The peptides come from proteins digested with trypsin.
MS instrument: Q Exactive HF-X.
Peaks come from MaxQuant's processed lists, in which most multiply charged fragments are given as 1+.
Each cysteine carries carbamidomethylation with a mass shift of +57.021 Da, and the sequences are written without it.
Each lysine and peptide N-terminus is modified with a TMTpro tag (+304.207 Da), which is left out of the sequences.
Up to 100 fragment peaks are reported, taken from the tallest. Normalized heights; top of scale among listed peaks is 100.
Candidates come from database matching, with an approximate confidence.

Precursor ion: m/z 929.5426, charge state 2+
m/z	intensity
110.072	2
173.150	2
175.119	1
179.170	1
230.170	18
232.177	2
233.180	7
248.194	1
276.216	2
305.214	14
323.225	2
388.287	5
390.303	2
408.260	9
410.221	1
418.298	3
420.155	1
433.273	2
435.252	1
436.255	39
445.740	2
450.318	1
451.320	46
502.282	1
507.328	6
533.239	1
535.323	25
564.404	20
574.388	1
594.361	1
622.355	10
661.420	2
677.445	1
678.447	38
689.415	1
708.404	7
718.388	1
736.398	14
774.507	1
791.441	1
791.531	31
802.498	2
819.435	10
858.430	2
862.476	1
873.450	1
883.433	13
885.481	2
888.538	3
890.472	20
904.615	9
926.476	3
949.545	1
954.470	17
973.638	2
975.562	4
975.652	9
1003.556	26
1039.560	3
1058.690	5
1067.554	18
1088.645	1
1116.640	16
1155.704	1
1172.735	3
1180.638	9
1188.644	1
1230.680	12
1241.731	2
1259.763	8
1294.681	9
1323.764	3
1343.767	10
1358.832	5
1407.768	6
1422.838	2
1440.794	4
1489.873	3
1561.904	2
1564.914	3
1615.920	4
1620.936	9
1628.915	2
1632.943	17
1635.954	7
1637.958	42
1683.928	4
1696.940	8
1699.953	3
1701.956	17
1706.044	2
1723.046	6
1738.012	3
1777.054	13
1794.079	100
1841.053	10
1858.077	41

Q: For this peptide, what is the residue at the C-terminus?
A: Lysine [K].

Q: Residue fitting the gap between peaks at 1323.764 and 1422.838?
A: Gap 99.074: valine (V), residue mass 99.068.

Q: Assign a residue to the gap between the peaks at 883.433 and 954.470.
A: The peaks are 71.037 apart, matching alanine (A) with residue mass 71.037.

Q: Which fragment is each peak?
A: [(451.320, "y1"), (564.404, "y2"), (678.447, "y3"), (791.531, "y4"), (904.615, "y5"), (975.652, "y6"), (1323.764, "y9"), (1422.838, "y10"), (436.255, "b1"), (535.323, "b2"), (622.355, "b3"), (736.398, "b4"), (883.433, "b5"), (954.470, "b6"), (1067.554, "b7"), (1180.638, "b8"), (1294.681, "b9"), (1407.768, "b10"), (661.420, "y3-NH3"), (774.507, "y4-NH3"), (1058.690, "y7-CH4SO"), (1172.735, "y8-CH4SO"), (1259.763, "y9-CH4SO"), (1358.832, "y10-CH4SO"), (718.388, "b4-H2O"), (819.435, "b5-CH4SO"), (890.472, "b6-CH4SO"), (1003.556, "b7-CH4SO"), (1116.640, "b8-CH4SO"), (1230.680, "b9-CH4SO"), (1343.767, "b10-CH4SO"), (408.260, "a1"), (507.328, "a2"), (594.361, "a3"), (708.404, "a4"), (926.476, "a6"), (1039.560, "a7"), (1858.077, "prec"), (420.155, "SNM(+15.99)A internal"), (305.214, "tag ion")]

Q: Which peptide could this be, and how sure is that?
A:
#1 MVSNM(+15.99)AIINIK, probability 99%

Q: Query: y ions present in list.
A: y1, y2, y3, y4, y5, y6, y9 and y10.

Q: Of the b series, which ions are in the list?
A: b1, b2, b3, b4, b5, b6, b7, b8, b9 and b10.

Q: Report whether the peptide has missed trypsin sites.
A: No site was missed.

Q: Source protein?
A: Alpha-2-macroglobulin (LOC103057914, A0A9F5J5F3), residues 1363 to 1373.